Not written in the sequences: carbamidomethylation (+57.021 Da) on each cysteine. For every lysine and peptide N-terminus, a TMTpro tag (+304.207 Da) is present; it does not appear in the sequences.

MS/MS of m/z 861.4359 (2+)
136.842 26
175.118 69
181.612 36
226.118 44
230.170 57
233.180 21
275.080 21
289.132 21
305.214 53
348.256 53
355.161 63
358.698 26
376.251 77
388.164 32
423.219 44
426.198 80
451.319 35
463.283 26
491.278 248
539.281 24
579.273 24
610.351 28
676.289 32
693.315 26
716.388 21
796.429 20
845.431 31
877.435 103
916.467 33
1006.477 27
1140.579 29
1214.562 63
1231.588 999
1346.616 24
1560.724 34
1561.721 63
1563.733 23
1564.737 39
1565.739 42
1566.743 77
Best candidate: ADPQEAINCLMR
How sure: 99%
PTMs: only the fixed ones
Calculated monoisotopic mass: 1720.8561 Da
Precursor error: +0.7 ppm
Backbone bonds with an ion: 8 of 11
Source protein: Alpha-soluble NSF attachment protein (NAPA, P54920)
Taxon: Homo sapiens
Precursor neutral mass: 1720.857 Da
Interpreted peaks:
175.118  y1
226.118  int PQ
275.080  int NC
289.132  y2-NH3
305.214  intact tag
348.256  a1
355.161  int PQE
376.251  b1
388.164  int INC
426.198  int PQEA
463.283  a2
491.278  b2
539.281  int PQEAI
579.273  y4
676.289  y5-NH3
693.315  y5
716.388  b4
845.431  b5
877.435  y7
916.467  b6
1006.477  y8
1214.562  y10-NH3
1231.588  y10
1346.616  y11

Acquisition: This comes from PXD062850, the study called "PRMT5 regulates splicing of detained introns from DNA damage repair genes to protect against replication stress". In terms of species, the sample is from Homo sapiens. Experimental condition: material: Merkel cell carcinoma cells. The enzyme used for digestion was trypsin. Tandem mass spectra were obtained on Orbitrap Eclipse by means of HCD fragmentation.